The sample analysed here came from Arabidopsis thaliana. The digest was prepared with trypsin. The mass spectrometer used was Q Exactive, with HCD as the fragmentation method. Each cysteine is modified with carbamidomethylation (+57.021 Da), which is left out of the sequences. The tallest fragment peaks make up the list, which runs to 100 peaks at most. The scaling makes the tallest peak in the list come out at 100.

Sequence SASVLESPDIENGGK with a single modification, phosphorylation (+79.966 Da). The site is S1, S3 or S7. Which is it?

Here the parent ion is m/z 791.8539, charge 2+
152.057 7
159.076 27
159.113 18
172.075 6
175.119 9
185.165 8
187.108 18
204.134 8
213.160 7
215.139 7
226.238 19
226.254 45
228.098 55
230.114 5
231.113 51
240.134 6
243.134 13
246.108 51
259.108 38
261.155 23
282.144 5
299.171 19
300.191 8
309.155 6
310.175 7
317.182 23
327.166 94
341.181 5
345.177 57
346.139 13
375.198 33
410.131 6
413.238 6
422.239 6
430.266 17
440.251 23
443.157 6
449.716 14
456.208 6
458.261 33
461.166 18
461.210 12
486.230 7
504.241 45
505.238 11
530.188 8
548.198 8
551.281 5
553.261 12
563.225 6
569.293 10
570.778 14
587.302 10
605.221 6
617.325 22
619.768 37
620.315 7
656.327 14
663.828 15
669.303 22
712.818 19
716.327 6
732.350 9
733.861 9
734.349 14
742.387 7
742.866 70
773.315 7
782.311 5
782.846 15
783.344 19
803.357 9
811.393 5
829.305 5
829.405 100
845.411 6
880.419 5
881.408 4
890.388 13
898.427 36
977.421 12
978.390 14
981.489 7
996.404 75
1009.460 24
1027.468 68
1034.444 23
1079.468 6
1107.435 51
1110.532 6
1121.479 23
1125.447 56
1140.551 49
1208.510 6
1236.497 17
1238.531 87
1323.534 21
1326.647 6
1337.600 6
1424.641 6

Supporting ion data: b4 at 345.177, y9 at 996.404 and y11 at 1238.531. Fit: S7, not S3. The assignment to S7 agrees with b4 at 345.177, y9 at 996.404 and y11 at 1238.531, while the assignment to S1 does not. S7 is the modified position, so the peptide reads SASVLES[Phospho]PDIENGGK.

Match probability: 0.99
Peak assignments: 204.134: y2, 261.155: y3, 375.198: y4, 504.241: y5, 617.325: y6, 732.350: y7, 829.405: y8, 996.404: y9, 1125.447: y10, 563.225: y10^2, 1238.531: y11, 619.768: y11^2, 1337.600: y12, 669.303: y12^2, 1424.641: y13, 712.818: y13^2, 159.076: b2, 246.108: b3, 345.177: b4, 458.261: b5, 587.302: b6, 1079.468: b10, 1208.510: b11, 187.108: y2-17, 486.230: y5-18, 811.393: y8-18, 898.427: y9-98, 978.390: y9-18, 449.716: y9-98^2, 1027.468: y10-98, 1107.435: y10-18, 1140.551: y11-98, 570.778: y11-98^2, 620.315: y12-98^2, 1326.647: y13-98, 663.828: y13-98^2, 228.098: b3-18, 327.166: b4-18, 440.251: b5-18, 569.293: b6-18, 656.327: b7-98, 981.489: b10-98, 1110.532: b11-98, 317.182: a4, 430.266: a5, 742.866: prec-98^2, 782.846: prec-18^2, 783.344: prec-17^2, 185.165: int VL-28, 213.160: int VL, 215.139: int LE-28, 243.134: int LE, 300.191: int SVL, 410.131: int LES[Phospho]